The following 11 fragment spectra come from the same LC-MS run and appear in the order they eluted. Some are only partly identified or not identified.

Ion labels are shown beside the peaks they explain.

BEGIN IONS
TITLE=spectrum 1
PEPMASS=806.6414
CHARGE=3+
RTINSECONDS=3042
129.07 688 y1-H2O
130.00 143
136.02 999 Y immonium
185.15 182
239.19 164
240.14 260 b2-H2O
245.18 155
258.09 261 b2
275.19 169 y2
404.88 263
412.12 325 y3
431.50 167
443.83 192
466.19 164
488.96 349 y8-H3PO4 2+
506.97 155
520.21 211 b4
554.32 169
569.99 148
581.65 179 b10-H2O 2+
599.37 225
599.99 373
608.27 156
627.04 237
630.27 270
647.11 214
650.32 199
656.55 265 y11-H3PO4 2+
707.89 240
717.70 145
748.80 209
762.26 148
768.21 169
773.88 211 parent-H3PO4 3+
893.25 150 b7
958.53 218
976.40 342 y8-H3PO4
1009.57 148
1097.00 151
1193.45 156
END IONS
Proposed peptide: KEFDEDEDDGYDS[Phospho]NEHHQK isolated at M+1
Confidence: 0.80
Other candidates: none
Observed mass: 2416.902 Da (M+1 peak)

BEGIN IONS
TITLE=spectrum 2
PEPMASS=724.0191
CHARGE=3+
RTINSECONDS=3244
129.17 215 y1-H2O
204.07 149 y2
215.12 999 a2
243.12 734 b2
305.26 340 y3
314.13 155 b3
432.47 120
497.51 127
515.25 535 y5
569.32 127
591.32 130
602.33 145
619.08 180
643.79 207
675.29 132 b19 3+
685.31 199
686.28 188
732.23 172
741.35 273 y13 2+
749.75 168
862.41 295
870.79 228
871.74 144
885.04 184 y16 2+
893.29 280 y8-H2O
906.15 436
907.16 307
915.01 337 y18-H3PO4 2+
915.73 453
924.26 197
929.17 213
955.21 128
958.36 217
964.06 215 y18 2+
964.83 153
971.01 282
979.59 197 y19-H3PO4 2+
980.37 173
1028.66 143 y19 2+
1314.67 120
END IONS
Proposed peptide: IEASGDDRTNAQKTS[Phospho]PITGK isolated at M+1
Confidence: 0.60
Other candidates: IEASGDDRTNAQKT[Phospho]SPITGK isolated at M+1 (prob. 0.35)
The fragments leave the site open.
Species: Saccharomyces cerevisiae
Observed mass: 2169.035 Da (M+1 peak)

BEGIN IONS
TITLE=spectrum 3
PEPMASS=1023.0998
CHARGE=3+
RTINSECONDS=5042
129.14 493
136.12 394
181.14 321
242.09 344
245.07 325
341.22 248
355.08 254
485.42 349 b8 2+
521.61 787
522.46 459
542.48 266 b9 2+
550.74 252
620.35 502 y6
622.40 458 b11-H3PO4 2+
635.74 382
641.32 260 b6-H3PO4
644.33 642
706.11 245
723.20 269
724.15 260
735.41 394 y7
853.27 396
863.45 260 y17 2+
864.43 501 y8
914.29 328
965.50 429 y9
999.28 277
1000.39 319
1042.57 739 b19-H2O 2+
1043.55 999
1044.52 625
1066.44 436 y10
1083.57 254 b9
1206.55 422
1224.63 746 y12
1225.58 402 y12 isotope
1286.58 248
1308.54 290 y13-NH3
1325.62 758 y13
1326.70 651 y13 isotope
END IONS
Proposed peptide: KSNES[Phospho]LDDNEEEDGVTGTTTEDVTGTSR isolated at M+1
Confidence: 0.45
Other candidates: KS[Phospho]NESLDDNEEEDGVTGTTTEDVTGTSR isolated at M+1 (prob. 0.40)
The fragments leave the site open.
Species: Saccharomyces cerevisiae
Observed mass: 3066.278 Da (M+1 peak)

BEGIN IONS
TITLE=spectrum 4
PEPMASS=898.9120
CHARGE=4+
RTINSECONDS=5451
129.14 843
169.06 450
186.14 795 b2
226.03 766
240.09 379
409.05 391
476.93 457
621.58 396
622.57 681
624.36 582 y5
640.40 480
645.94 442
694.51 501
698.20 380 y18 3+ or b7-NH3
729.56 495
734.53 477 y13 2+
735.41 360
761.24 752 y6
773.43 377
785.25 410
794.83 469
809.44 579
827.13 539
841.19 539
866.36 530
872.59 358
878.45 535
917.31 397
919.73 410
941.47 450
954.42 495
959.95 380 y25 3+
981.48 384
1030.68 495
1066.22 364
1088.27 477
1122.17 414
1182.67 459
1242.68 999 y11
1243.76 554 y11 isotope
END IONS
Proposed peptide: GQADDNNEGPDEEES[Phospho]TKEVPKPGTIIHFSTNR isolated at M+1
Confidence: 0.55
Other candidates: GQADDNNEGPDEEEST[Phospho]KEVPKPGTIIHFSTNR isolated at M+1 (prob. 0.35)
The fragments leave the site open.
Species: Saccharomyces cerevisiae
Observed mass: 3591.619 Da (M+1 peak)

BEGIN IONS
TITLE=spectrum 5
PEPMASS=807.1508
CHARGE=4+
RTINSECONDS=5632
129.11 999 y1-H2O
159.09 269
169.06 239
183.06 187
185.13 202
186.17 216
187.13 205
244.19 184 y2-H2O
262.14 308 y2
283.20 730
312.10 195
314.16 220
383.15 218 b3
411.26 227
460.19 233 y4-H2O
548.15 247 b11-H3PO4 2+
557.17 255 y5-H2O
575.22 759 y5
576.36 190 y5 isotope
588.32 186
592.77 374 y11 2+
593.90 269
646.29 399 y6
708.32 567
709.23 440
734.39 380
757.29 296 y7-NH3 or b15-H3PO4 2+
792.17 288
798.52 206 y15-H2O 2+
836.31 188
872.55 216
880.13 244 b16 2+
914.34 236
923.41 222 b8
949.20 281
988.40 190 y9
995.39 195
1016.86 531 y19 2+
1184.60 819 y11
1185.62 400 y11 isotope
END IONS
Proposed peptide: KSS[Phospho]PISNEAAKPSFSFPGKPVDVQAPTDDK isolated at M+1
Confidence: 0.65
Other candidates: KS[Phospho]SPISNEAAKPSFSFPGKPVDVQAPTDDK isolated at M+1 (prob. 0.10); KSSPIS[Phospho]NEAAKPSFSFPGKPVDVQAPTDDK isolated at M+1 (prob. 0.10)
The fragments leave the site open.
Species: Saccharomyces cerevisiae
Observed mass: 3224.574 Da (M+1 peak)

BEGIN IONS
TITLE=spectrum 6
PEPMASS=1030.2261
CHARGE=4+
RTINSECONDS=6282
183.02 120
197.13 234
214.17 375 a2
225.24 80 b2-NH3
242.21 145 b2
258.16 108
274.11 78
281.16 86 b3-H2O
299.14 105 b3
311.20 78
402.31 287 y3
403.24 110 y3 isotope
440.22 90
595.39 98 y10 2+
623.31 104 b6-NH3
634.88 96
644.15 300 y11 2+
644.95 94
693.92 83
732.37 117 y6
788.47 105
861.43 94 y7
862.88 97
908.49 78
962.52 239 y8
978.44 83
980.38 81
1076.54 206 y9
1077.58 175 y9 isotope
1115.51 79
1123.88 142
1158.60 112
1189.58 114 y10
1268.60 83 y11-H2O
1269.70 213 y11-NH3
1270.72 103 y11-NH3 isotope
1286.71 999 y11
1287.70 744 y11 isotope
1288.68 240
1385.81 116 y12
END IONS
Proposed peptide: QLGPPFEHASNNDNAGDTEAES[Phospho]LQEVPLNTETNDVRK isolated at M+1
Confidence: 0.65
Other candidates: QLGPPFEHAS[Phospho]NNDNAGDTEAESLQEVPLNTETNDVRK isolated at M+1 (prob. 0.10); QLGPPFEHASNNDNAGDT[Phospho]EAESLQEVPLNTETNDVRK isolated at M+1 (prob. 0.10)
The fragments leave the site open.
Species: Saccharomyces cerevisiae
Observed mass: 4116.875 Da (M+1 peak)

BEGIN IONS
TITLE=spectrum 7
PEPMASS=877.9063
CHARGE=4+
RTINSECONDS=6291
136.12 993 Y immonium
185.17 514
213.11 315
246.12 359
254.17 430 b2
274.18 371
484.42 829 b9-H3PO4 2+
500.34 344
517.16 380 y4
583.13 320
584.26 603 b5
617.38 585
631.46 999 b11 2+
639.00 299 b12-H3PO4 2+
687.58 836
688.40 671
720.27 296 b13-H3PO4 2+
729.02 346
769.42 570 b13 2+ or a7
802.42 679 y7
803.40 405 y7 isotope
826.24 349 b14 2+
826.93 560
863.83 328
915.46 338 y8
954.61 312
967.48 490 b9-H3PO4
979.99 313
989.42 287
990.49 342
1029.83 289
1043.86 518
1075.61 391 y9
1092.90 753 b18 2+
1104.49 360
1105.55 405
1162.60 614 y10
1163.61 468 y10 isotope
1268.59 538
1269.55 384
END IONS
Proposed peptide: RPSQDGRS[Phospho]TPVLYNC[Carbamidomethyl]ENEYSC[Carbamidomethyl]IN[Deamidated]GIQELK
Confidence: 0.80
Other candidates: RPSQDGRST[Phospho]PVLYNC[Carbamidomethyl]ENEYSC[Carbamidomethyl]INGIQELK isolated at M+1 (prob. 0.05)
Species: Saccharomyces cerevisiae
Observed mass: 3507.596 Da

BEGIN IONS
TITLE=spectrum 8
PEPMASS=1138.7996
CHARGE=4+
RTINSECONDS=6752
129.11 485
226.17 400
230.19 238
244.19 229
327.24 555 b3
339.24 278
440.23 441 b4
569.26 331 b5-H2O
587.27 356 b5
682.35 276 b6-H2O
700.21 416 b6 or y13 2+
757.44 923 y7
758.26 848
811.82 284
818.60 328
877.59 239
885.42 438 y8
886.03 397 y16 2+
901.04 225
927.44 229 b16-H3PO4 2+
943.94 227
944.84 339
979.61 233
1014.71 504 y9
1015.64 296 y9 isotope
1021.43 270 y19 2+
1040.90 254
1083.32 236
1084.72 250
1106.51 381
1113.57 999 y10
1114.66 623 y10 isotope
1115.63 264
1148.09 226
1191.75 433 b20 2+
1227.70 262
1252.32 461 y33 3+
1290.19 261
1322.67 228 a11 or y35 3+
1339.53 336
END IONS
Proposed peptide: TPQLFIPES[Phospho]KEIEEDNSDNDKGVDENETAIVEKPSLVGER isolated at M+1
Confidence: 0.45
Other candidates: TPQLFIPESKEIEEDNS[Phospho]DNDKGVDENETAIVEKPSLVGER isolated at M+1 (prob. 0.40)
The fragments leave the site open.
Species: Saccharomyces cerevisiae
Observed mass: 4551.169 Da (M+1 peak)

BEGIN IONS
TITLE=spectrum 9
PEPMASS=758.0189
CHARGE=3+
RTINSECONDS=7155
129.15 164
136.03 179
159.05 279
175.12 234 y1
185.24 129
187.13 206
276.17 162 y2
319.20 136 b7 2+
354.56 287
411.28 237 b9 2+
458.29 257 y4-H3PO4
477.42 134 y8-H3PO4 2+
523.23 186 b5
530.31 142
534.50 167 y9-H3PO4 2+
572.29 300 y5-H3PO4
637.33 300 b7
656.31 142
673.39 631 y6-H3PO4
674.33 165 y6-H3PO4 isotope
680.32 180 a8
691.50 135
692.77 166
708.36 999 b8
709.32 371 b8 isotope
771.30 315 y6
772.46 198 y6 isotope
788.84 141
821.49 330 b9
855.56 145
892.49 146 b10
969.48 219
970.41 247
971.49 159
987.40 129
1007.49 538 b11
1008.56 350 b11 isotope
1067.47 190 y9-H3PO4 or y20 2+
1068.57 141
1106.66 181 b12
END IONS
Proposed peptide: HGSLQGGAIADVNS[Phospho]ITNS[Phospho]LTR isolated at M+1
Confidence: 0.90
Other candidates: HGSLQGGAIADVNS[Phospho]ITNSLT[Phospho]R isolated at M+1 (prob. 0.05)
The fragments leave the site open.
Mods: phosphorylation on S14 and phosphorylation on S18
Species: Saccharomyces cerevisiae
Observed mass: 2271.035 Da (M+1 peak)

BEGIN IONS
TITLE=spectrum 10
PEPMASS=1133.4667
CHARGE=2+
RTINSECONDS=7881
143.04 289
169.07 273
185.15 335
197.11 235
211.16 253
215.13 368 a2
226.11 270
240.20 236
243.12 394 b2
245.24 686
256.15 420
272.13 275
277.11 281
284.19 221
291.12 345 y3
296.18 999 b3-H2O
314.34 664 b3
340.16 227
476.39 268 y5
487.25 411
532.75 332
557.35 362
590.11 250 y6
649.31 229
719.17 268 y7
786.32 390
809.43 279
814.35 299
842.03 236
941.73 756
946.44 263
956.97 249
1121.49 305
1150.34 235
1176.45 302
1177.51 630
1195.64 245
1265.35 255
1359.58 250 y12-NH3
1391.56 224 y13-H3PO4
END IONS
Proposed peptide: EIAAFPM[Oxidation]LEMS[Phospho]DDENNASGK isolated at M+1
Confidence: 0.70
Other candidates: EIAAFPMLEM[Oxidation]S[Phospho]DDENNASGK isolated at M+1 (prob. 0.15)
The fragments leave the site open.
Species: Saccharomyces cerevisiae
Observed mass: 2264.919 Da (M+1 peak)

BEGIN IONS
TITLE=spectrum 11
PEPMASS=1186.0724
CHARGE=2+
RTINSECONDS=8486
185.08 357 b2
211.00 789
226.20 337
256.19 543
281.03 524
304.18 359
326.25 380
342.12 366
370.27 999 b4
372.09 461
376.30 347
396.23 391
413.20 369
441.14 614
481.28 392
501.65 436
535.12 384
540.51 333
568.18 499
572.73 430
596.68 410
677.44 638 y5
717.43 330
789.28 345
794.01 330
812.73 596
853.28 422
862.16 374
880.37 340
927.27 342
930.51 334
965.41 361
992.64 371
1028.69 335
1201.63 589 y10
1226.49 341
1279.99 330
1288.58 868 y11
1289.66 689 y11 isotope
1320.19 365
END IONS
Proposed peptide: SPNAVYS[Phospho]PGESPLNTVQLFNR isolated at M+1
Confidence: 0.35
Other candidates: SPNAVY[Phospho]SPGESPLNTVQLFNR isolated at M+1 (prob. 0.30)
The fragments leave the site open.
Observed mass: 2370.130 Da (M+1 peak)

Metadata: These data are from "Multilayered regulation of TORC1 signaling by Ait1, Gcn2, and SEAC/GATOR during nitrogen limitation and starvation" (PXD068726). Source species: Saccharomyces cerevisiae. The digesting enzyme was trypsin. Run on Orbitrap Fusion Lumos. The fragment scans are low resolution (about ±0.5 m/z).